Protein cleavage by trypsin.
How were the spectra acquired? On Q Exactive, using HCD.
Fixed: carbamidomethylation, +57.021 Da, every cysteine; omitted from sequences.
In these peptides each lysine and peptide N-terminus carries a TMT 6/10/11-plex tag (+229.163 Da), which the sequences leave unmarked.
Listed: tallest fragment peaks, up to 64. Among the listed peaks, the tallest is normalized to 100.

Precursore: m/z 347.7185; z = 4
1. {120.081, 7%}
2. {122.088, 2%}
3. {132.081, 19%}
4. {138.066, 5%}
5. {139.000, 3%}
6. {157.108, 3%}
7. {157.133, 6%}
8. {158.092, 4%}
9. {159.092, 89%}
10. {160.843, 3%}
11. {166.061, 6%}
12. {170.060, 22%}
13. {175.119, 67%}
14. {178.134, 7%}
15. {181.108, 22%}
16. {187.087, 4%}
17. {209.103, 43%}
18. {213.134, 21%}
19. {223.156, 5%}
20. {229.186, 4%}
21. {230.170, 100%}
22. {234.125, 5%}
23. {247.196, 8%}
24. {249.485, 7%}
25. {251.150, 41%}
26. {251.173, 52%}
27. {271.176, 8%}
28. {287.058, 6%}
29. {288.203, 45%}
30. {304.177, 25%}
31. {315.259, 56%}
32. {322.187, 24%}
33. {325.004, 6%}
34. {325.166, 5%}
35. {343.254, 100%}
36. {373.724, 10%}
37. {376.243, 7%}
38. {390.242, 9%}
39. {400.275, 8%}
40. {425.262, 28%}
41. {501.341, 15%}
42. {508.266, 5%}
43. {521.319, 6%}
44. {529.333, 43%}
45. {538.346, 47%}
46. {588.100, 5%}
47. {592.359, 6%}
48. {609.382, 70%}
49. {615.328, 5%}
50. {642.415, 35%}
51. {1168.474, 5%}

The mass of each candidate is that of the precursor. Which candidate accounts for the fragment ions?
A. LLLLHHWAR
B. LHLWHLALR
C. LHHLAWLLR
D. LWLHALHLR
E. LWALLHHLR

Candidate D: LWLHALHLR. Totals of matched b and y ions: 2 for A, 5 for B, 3 for C, 12 for D and 6 for E.

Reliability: very high, 99%
Identified fragments: 157.108 is y1-H2O, 158.092 is y1-NH3, 159.092 is imm(W), 175.119 is y1, 181.108 is int HA-CO, 209.103 is int HA, 213.134 is y3^2, 223.156 is int LH-CO, 230.170 is whole tag, 249.485 is y6^3, 251.150 is int LH, 271.176 is y2-NH3, 288.203 is y2, 315.259 is a1, 322.187 is int LHA, 343.254 is b1, 373.724 is y6^2, 390.242 is b4^2, 425.262 is y3, 501.341 is a2, 508.266 is int WLHA, 521.319 is y4-NH3, 529.333 is b2, 538.346 is y4, 592.359 is y5-NH3, 609.382 is y5, 642.415 is b3